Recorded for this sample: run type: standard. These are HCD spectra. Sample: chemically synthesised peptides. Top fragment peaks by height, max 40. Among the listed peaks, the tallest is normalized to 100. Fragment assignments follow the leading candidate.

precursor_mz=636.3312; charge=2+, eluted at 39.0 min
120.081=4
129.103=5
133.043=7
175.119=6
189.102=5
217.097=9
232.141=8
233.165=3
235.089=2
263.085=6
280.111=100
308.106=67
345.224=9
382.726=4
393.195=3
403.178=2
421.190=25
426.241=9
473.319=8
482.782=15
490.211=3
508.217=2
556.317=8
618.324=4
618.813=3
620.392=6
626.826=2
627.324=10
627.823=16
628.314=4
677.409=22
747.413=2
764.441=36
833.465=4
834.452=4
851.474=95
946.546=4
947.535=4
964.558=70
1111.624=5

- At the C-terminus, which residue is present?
  R (arginine).

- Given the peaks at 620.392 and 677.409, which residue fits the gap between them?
  The residue matching the gap of 57.017 is glycine (G), residue mass 57.021.

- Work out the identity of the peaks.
  y1 +R	175.119
y2 +G	232.141
y3 +L	345.224
y4 +K	473.319
y5 +F	620.392
y6 +G	677.409
y7 +S	764.441
y7++	382.726
y8 +S	851.474
y8++	426.241
y9 +L	964.558
y9++	482.782
y10 +F	1111.624
y10++	556.317
b2 +C[+57.0215]F	308.106
b3 +L	421.190
b4 +S	508.217
y7-NH3	747.413
y8-H2O	833.465
y8-NH3	834.452
y9-H2O	946.546
y9-NH3	947.535
b3-H2O	403.178
b4-H2O	490.211
a1	133.043
a2	280.111
a3	393.195
prec-H2O++	627.324
prec-NH3++	627.823
immonium F	120.081

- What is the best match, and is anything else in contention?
  C[+57.0215]FLSSGFKLGR (confidence 99%)

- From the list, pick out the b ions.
  b2, b3 and b4.

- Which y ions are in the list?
  y1, y2, y3, y4, y5, y6, y7, y8, y9 and y10.